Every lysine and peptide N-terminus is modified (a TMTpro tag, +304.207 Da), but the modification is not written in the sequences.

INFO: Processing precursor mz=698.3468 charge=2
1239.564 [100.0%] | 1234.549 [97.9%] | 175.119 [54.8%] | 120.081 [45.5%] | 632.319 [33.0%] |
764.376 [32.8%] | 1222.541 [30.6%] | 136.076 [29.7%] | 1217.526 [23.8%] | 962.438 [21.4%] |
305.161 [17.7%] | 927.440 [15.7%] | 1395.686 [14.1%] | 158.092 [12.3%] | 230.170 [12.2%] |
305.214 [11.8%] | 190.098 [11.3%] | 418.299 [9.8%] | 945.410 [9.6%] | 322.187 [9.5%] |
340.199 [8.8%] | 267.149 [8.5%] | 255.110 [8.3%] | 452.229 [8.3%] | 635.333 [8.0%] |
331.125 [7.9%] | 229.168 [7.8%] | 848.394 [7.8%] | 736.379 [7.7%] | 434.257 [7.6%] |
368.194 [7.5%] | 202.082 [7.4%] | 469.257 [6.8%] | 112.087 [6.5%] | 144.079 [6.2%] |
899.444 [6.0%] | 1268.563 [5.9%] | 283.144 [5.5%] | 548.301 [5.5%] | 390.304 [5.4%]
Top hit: ENSEYFFR, probability 0.99
PTMs: only the fixed ones
Chemical formula: C58[13C]7H91N13[15N]2O19
Theoretical neutral mass: 1394.6791 Da
Mass error: -0.1 ppm
Share of listed intensity explained: 53%
Bond coverage: 7 of 7
Protein: Titin (TTN, Q8WZ42)
Residues: 27366-27373
Stretches of unproven order: none
Labelled peaks:
- y1, 175.119
- Imm-F, 120.081
- y4, 632.319
- b4, 764.376
- Imm-Y, 136.076
- y7, 962.438
- y2-17, 305.161
- b5, 927.440
- precursor, 1395.686
- y1-17, 158.092
- cleaved tag, 305.214
- y7-17, 945.410
- y2, 322.187
- y3-17, 452.229
- b3, 635.333
- int NSE, 331.125
- y6, 848.394
- a4, 736.379
- b1, 434.257
- int NS, 202.082
- y3, 469.257
- Imm-R-17, 112.087
- a5, 899.444
- b2, 548.301

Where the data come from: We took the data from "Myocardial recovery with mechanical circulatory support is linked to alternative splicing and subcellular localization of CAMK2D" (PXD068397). Origin (species): Homo sapiens. Peptides were generated by digestion with trypsin. MS used: Q Exactive HF-X. Multiply charged fragments may be listed at their singly charged m/z, since the data were charge-deconvoluted.